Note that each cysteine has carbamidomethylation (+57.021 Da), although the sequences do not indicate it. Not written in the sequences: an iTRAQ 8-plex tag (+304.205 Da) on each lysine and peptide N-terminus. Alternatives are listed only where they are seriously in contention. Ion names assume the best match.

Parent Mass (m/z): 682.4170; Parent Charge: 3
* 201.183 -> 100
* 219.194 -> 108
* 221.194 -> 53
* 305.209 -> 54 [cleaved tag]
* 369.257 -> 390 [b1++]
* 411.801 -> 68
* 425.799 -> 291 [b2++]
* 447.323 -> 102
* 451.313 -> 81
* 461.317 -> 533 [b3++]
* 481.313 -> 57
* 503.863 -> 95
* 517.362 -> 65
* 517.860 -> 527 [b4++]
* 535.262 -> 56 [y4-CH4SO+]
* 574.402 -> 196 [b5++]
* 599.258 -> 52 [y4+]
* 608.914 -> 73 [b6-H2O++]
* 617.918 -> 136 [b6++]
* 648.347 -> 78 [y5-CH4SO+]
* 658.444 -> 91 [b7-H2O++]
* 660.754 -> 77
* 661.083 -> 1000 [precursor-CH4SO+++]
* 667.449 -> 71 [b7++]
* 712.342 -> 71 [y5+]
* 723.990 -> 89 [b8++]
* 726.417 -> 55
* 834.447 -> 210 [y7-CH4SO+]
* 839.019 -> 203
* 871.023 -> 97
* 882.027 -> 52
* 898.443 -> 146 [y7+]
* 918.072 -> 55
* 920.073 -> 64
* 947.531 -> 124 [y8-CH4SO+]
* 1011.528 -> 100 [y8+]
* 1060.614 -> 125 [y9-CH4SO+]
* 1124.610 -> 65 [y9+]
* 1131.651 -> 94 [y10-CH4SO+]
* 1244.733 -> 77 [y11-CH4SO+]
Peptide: KLALISVLYNM[Oxidation]R (prob. 99%)
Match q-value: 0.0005
Protein's organism: Phaeodactylum tricornutum
Precursor neutral mass: 2044.229 Da
Order not shown by the fragments: Y9-R12

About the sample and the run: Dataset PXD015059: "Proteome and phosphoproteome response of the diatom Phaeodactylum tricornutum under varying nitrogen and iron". Source organism: Phaeodactylum tricornutum. Sample conditions: material: cells. Proteins were digested with trypsin. Instrument of acquisition: LTQ Orbitrap Velos.